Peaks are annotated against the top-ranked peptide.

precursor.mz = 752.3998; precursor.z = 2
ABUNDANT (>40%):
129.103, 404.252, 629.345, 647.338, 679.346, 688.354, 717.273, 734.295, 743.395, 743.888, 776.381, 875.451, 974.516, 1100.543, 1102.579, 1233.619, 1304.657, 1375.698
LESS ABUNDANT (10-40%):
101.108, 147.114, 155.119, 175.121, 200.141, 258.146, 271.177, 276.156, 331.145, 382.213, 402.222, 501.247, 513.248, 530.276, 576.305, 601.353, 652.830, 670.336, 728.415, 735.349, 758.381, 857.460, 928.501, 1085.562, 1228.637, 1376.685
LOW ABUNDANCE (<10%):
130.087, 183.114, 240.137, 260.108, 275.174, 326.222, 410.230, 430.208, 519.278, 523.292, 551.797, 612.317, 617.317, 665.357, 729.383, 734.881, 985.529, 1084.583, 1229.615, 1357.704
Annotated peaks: 147.114 = y1 +K; 276.156 = y2 +E; 404.252 = y3 +K; 519.278 = y4 +D; 576.305 = y5 +G; 647.338 = y6 +A; 776.381 = y7 +E; 875.451 = y8 +V; 974.516 = y9 +V; 1102.579 = y10 +Q; 551.797 = y10^2+; 1233.619 = y11 +M; 617.317 = y11^2+; 1304.657 = y12 +A; 652.830 = y12^2+; 1375.698 = y13 +A; 688.354 = y13^2+; 200.141 = b2 +KA; 271.177 = b3 +A; 402.222 = b4 +M; 530.276 = b5 +Q; 629.345 = b6 +V; 728.415 = b7 +V; 857.460 = b8 +E; 928.501 = b9 +A; 985.529 = b10 +G; 1100.543 = b11 +D; 1228.637 = b12 +K; 1357.704 = b13 +E; 679.346 = b13^2+; 129.103 = y1-H2O; 130.087 = y1-NH3; 258.146 = y2-H2O; 758.381 = y7-H2O; 1084.583 = y10-H2O; 1085.562 = y10-NH3; 183.114 = b2-NH3; 513.248 = b5-NH3; 612.317 = b6-NH3; 670.336 = b13-H2O^2+; 101.108 = a1; 601.353 = a6; 743.395 = prec-H2O^2+; 743.888 = prec-NH3^2+; 260.108 = internal MQ; 331.145 = internal AMQ
Top candidate: KAAMQVVEAGDKEK
ID confidence: 0.99
Formula: C63H110N18O22S; Precursor mass error: +5.8 ppm; Bond coverage: 13 of 13; Precursor neutral mass: 1502.785 Da

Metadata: Species in the dataset: Nitratidesulfovibrio vulgaris str. Hildenborough and Methanococcus maripaludis S2. Sample conditions: material: whole cells; medium: CCMA medium, anaerobic, 37 °C; time: stationary phase. Peptides were generated by digestion with trypsin. The peptide ions were fragmented by HCD; the mass spectrometer was Orbitrap Exploris 480.